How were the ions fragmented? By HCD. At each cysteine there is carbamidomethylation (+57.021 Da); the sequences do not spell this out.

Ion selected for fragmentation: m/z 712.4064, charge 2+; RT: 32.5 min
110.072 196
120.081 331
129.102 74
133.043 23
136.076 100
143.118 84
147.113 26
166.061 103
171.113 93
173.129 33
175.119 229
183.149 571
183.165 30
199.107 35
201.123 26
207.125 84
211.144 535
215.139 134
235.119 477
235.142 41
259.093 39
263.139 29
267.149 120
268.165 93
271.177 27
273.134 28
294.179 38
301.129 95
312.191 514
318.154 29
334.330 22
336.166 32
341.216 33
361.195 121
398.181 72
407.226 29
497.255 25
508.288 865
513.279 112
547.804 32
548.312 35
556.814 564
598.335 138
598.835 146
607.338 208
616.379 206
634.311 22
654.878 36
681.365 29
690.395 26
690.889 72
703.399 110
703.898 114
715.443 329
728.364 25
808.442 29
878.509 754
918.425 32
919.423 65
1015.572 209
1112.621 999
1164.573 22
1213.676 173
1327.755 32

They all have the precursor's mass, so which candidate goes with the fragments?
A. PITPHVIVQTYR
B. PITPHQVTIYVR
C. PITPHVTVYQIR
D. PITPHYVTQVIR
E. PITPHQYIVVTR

D, PITPHYVTQVIR.

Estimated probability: 0.99
Ions assigned:
Imm-H	110.072
Imm-Y	136.076
internal TP-28	171.113
internal VT-28	173.129
y1	175.119
a2	183.149
internal TP	199.107
internal VT	201.123
internal PH-28	207.125
b2	211.144
internal IT	215.139
internal PH	235.119
internal YV-28	235.142
internal YV	263.139
y2-17	271.177
internal HY-28	273.134
b3-18	294.179
internal HY	301.129
b3	312.191
internal TPH-18	318.154
internal TPH	336.166
internal QVI	341.216
internal PHY	398.181
y8^2+	508.288
y9-18^2+	547.804
y9^2+	556.814
y10-18^2+	598.335
y10-18^2+ iso1	598.835
y10^2+	607.338
y5	616.379
y11-18^2+	654.878
precursor-18^2+	703.399
precursor-17^2+	703.898
y6	715.443
b7	808.442
y7	878.509
y8	1015.572
y9	1112.621
y10	1213.676